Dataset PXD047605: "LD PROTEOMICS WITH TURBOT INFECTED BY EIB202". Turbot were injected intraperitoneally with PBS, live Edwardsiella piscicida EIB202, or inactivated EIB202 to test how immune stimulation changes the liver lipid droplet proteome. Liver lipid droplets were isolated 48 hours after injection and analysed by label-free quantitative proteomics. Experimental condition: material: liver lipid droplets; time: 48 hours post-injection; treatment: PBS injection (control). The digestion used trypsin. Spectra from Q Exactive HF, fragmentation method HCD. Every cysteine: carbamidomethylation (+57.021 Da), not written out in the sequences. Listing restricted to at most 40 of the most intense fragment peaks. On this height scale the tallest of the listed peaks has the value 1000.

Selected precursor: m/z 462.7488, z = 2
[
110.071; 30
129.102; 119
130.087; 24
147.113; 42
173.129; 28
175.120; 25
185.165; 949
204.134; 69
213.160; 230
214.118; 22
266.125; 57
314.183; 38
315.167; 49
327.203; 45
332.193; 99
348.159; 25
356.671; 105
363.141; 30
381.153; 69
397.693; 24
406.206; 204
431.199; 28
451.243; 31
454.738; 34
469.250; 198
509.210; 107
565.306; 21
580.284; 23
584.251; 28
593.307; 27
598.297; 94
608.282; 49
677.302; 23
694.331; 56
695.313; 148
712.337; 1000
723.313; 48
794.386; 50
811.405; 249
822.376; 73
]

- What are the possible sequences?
  LVNEHQGK, 0.99

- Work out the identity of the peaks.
  110.071,H immonium
129.102,y1-H2O
130.087,y1-NH3
147.113,y1
185.165,a2
204.134,y2
213.160,b2
214.118,internal VN
266.125,internal HQ
314.183,y3-H2O
315.167,y3-NH3
327.203,b3
332.193,y3
348.159,y6-NH3++
356.671,y6++
363.141,internal NEH-H2O
381.153,internal NEH
397.693,y7-NH3++
406.206,y7++
451.243,y4-H2O
469.250,y4
509.210,internal NEHQ
565.306,a5
580.284,y5-H2O
593.307,b5
598.297,y5
694.331,y6-H2O
695.313,y6-NH3
712.337,y6
794.386,y7-NH3
811.405,y7